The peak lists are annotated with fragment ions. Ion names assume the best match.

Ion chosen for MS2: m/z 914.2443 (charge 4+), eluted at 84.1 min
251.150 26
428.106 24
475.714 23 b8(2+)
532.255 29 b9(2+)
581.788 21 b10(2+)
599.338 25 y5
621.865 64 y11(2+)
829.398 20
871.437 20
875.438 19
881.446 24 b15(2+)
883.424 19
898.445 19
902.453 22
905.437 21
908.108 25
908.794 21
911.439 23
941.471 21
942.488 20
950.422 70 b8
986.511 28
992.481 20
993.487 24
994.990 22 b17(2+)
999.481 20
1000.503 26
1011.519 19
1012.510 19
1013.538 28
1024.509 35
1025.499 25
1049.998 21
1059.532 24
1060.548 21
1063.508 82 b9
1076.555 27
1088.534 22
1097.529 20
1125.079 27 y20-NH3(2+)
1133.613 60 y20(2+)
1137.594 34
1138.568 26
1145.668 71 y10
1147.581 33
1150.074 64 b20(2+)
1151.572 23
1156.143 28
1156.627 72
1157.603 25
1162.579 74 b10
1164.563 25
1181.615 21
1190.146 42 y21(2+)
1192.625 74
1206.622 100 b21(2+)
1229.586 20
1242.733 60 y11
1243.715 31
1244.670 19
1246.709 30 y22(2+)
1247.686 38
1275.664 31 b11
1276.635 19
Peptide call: YRGSEIEDLVLLDEEARPVNLPPALKHPQELL
Conf.: 90%
Runners-up: n/a
Modified residues: none
Calculated mass: 3652.9465 Da
Backbone bonds with an ion: 11 of 31
Species: Mus musculus

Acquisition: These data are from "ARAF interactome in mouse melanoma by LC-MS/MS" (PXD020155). Species of origin: Mus musculus. Experimental condition: strain: NRAS-mutated mouse melanoma cells; material: cultured melanoma cells; medium: HAM F-12 with 10% fetal bovine serum; extract: anti-ARAF immunoprecipitation, on-bead tryptic digest. Protease: trypsin. Note that the data were acquired on Q Exactive HF-X with HCD fragmentation.